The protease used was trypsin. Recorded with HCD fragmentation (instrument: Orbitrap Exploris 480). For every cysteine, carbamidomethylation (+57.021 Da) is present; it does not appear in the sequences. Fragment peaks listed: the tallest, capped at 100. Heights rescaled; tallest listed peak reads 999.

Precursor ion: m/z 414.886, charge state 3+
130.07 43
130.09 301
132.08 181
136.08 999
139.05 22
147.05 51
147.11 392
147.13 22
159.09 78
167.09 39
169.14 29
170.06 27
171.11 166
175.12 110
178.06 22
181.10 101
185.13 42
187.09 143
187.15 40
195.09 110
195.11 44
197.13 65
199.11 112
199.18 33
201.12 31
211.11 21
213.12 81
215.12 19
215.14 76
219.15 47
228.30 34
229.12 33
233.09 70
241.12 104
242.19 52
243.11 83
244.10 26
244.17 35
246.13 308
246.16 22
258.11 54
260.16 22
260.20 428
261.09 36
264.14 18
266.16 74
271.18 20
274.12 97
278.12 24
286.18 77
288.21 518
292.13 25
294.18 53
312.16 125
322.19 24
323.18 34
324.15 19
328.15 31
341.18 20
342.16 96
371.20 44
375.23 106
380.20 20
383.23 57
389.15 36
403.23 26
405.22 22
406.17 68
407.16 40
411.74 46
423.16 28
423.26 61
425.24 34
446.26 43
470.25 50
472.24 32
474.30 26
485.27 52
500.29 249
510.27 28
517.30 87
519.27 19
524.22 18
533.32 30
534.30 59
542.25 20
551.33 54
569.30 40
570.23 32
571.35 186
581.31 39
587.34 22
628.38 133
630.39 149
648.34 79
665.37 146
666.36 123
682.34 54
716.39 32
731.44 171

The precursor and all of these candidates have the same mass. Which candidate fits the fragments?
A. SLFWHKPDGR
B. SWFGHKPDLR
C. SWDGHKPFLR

B fits best.

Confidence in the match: almost certain, 99%
Annotated peaks:
159.09	imm W
175.12	y1
246.13	a2
271.18	y2-NH3
274.12	b2
288.21	y2
403.23	y3
411.74	y7²⁺
485.27	y8²⁺
500.29	y4
628.38	y5